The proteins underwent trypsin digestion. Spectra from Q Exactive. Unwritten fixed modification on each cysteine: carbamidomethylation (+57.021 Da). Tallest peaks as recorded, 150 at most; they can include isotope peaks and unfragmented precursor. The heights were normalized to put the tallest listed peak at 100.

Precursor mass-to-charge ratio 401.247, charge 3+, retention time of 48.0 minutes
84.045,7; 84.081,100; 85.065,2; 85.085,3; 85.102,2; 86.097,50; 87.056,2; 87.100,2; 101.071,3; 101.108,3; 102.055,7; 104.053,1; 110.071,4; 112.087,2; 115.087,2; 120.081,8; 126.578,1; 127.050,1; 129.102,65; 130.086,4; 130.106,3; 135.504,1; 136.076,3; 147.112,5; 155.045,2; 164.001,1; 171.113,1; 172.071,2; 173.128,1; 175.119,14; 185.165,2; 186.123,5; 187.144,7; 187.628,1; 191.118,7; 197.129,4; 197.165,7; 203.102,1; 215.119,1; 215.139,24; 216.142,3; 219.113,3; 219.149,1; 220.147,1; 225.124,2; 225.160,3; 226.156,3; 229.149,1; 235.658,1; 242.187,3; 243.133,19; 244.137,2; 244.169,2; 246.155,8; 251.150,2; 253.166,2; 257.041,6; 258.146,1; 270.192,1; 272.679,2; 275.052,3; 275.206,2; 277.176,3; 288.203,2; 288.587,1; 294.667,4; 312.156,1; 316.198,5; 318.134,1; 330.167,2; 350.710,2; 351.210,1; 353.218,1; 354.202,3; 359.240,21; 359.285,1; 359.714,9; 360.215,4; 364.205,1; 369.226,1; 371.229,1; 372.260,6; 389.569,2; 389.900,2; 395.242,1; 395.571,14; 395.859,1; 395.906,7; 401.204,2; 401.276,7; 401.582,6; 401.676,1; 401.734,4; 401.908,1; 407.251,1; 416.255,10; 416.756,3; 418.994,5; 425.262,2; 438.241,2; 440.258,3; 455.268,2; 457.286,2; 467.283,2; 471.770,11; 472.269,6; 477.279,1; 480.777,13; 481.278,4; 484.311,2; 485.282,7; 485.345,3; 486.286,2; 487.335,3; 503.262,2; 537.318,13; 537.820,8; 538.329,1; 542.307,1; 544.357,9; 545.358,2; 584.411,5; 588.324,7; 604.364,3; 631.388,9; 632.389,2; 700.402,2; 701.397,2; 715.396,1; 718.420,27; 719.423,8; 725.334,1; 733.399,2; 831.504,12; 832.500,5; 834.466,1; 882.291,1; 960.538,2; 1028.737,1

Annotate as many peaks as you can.
84.045 E-H2O immonium
84.081 K-NH3 immonium
85.085 K-NH3 immonium iso1
86.097 L/I immonium
87.100 L/I immonium iso1
101.108 a1
102.055 E immonium
112.087 R-NH3 immonium
175.119 y1
186.123 internal GK
215.139 internal LE-CO
216.142 internal LE-CO iso1
225.124 internal LE-H2O
225.160 b2-NH3
235.658 y4-NH3++
242.187 b2
243.133 internal LE
244.137 internal LE iso1
244.169 y4++
246.155 y2
272.679 y5++
312.156 internal EIS-H2O
316.198 y6++
330.167 internal EIS
350.710 y7-H2O++
351.210 y7-H2O++ iso1
353.218 b3-H2O
354.202 b3-NH3
359.240 y3
359.714 y7++
360.215 y7++ iso1
371.229 b3
395.242 precursor-H2O+++
395.571 precursor-NH3+++
395.906 precursor-NH3+++ iso1
407.251 y8-H2O++
416.255 y8++
416.756 y8++ iso1
467.283 b4-NH3
471.770 y9-H2O++
472.269 y9-H2O++ iso1
480.777 y9++
481.278 y9++ iso1
484.311 b4
487.335 y4
537.318 y10++
537.820 y10++ iso1
544.357 y5
545.358 y5 iso1
631.388 y6
632.389 y6 iso1
700.402 y7-H2O
701.397 y7-NH3
715.396 b7
718.420 y7
719.423 y7 iso1
831.504 y8
832.500 y8 iso1
960.538 y9

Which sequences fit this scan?
KLEISSGKLAR
Confidence in the match: confident, 99%

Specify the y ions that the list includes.
y1, y2, y3, y4, y5, y6, y7, y8, y9 and y10.